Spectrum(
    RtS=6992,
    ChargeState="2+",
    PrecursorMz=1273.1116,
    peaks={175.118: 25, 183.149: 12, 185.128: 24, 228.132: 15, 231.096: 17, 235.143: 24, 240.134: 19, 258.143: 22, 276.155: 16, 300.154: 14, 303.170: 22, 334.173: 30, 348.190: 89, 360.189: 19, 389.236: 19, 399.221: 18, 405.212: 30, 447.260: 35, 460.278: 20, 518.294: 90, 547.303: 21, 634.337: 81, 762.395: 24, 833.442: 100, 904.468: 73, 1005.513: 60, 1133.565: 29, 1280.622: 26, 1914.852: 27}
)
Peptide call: LAYVALDFDQEM[+15.9949]QTAAQSSALEK
Match probability: 99%
Mods: oxidation on M12; Elemental formula: C110H173N27O40S; Mass error: +1.3 ppm; Explained intensity: 85%; Taxon: Phaeocystis antarctica; Neutral mass: 2544.209 Da
Fragment annotation:
833.442,y8
518.294,b5
348.190,b3
634.337,y6
904.468,y9
1005.513,y10
447.260,b4
334.173,internal AYV
405.212,internal AYVA
1133.565,y11
1914.852,y17
1280.622,y12
762.395,y7
185.128,b2
258.143,y2-H2O
547.303,y5
460.278,y4
389.236,y3
399.221,internal VALD
276.155,y2
300.154,internal ALD

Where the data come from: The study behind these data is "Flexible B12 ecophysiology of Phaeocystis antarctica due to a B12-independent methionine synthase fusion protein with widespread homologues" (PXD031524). The sample was prepared from Phaeocystis antarctica. Digestion of the proteins employed trypsin. Recorded on Q Exactive.